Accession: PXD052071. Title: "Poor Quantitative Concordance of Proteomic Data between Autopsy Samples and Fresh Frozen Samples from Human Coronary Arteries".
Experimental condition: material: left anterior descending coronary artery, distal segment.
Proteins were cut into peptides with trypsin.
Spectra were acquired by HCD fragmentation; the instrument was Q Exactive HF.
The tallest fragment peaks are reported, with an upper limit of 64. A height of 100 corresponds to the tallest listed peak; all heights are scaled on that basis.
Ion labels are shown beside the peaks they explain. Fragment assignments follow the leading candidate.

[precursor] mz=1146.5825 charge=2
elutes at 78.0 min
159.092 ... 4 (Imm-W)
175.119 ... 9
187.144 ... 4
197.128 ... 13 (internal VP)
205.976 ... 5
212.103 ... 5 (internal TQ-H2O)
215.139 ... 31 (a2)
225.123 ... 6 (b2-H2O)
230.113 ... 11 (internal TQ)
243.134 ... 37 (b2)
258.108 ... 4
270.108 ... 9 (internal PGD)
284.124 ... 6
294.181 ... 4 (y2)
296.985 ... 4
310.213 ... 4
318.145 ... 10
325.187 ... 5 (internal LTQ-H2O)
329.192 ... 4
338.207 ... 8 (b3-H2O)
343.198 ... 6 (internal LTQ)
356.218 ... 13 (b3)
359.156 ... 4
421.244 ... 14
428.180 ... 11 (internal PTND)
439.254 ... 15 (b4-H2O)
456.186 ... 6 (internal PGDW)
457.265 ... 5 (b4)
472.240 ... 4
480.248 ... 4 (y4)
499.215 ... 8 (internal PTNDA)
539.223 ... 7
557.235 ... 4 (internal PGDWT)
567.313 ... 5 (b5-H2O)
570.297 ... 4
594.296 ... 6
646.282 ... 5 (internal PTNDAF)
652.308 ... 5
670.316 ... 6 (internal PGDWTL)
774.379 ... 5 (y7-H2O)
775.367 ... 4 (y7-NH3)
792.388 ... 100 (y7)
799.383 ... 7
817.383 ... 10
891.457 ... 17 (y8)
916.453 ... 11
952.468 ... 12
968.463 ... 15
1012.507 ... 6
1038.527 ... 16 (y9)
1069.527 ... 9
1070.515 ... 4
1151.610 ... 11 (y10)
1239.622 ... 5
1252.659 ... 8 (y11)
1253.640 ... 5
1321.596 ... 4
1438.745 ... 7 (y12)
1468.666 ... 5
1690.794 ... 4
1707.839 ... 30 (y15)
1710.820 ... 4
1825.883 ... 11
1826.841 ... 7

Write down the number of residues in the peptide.
Its length is 20 residues.

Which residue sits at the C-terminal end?
That is lysine (K).

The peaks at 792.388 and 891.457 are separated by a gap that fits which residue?
Measured gap 99.069 versus residue mass 99.068: a match to valine (V).

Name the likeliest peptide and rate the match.
ELLTQPGDWTLFVPTNDAFK
Probability: 99%
Alternative assignments: -

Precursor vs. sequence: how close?
The m/z should be 1146.5810 in theory, so the error is +1.3 ppm.